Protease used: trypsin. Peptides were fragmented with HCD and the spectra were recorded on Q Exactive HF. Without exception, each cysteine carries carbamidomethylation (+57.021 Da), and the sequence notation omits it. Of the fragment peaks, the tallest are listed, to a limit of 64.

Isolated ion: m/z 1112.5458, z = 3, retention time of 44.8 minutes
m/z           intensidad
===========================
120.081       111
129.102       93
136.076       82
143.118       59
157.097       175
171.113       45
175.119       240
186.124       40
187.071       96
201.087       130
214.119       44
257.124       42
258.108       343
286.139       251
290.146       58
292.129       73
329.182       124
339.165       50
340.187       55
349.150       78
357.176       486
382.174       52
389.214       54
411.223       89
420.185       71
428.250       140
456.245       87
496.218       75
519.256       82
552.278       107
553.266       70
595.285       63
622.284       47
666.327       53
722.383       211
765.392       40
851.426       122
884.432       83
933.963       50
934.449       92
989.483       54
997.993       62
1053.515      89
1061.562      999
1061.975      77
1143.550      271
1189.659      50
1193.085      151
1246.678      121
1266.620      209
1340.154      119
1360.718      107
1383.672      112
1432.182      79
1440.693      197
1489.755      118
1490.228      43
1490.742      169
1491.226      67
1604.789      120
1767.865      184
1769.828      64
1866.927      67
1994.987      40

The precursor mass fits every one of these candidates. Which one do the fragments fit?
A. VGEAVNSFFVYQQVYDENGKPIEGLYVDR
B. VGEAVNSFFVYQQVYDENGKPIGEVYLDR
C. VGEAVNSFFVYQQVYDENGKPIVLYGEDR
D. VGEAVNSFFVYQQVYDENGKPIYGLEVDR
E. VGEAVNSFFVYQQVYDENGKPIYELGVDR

A (VGEAVNSFFVYQQVYDENGKPIEGLYVDR). Matches among the b and y ions: 29 for A, 26 for B, 26 for C, 27 for D and 27 for E.

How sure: 99%
Assigned peaks: 120.081 -> immonium F, 129.102 -> a_2, 136.076 -> immonium Y, 143.118 -> internal AV-CO, 157.097 -> b_2, 171.113 -> internal AV, 175.119 -> y_1, 186.124 -> internal GK, 187.071 -> internal GE, 201.087 -> internal EA, 214.119 -> internal VN, 257.124 -> internal QQ, 258.108 -> internal GEA, 286.139 -> b_3, 290.146 -> y_2, 292.129 -> internal YQ, 329.182 -> a_4, 339.165 -> b_4-H2O, 340.187 -> internal PIE, 349.150 -> internal NSF, 357.176 -> b_4, 382.174 -> internal SFF, 389.214 -> y_3, 420.185 -> internal YQQ, 428.250 -> a_5, 456.245 -> b_5, 496.218 -> internal NSFF, 519.256 -> internal VYQQ, 552.278 -> y_4, 553.266 -> b_6-NH3, 722.383 -> y_6, 851.426 -> y_7, 884.432 -> y_15^2, 933.963 -> y_16^2, 989.483 -> y_17-NH3^2, 997.993 -> y_17^2, 1053.515 -> y_18-NH3^2, 1061.562 -> y_9, 1143.550 -> y_19^2, 1189.659 -> y_10, 1193.085 -> y_20^2, 1246.678 -> y_11, 1266.620 -> y_21^2, 1340.154 -> y_22^2, 1360.718 -> y_12, 1383.672 -> y_23^2, 1432.182 -> y_24-NH3^2, 1440.693 -> y_24^2, 1489.755 -> y_13, 1490.228 -> y_25^2, 1604.789 -> y_14, 1767.865 -> y_15, 1866.927 -> y_16, 1994.987 -> y_17